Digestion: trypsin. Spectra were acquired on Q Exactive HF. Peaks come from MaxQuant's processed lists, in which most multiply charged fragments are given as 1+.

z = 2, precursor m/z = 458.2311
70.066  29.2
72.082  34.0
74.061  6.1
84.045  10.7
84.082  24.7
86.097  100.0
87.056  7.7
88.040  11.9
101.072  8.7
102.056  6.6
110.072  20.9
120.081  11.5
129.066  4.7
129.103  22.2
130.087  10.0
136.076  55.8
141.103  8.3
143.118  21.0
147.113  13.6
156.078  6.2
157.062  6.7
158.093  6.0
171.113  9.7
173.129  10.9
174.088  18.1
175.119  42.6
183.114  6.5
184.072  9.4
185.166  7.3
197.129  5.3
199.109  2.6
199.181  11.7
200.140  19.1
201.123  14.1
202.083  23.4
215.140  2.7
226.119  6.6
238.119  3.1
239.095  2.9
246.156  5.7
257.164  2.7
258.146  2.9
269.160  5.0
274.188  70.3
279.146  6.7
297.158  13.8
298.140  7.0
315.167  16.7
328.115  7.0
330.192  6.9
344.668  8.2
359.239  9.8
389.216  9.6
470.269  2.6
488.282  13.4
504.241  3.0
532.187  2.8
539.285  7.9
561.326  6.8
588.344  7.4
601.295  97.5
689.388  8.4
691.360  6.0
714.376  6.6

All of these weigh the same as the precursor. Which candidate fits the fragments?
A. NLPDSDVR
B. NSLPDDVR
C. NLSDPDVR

Candidate B. Count of matched b and y ions: 4 for A, 8 for B and 6 for C.

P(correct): 0.99
What each peak is:
immonium P	70.066
immonium V	72.082
immonium L/I	86.097
a1	87.056
immonium D	88.040
y1-NH3	158.093
internal SL-CO	173.129
a2	174.088
y1	175.119
internal SL-H2O	183.114
b2-H2O	184.072
internal SL	201.123
b2	202.083
y2-NH3	257.164
y2	274.188
b3-H2O	297.158
b3-NH3	298.140
b3	315.167
internal PDD	328.115
y3	389.216
y4	504.241
y5	601.295
y6	714.376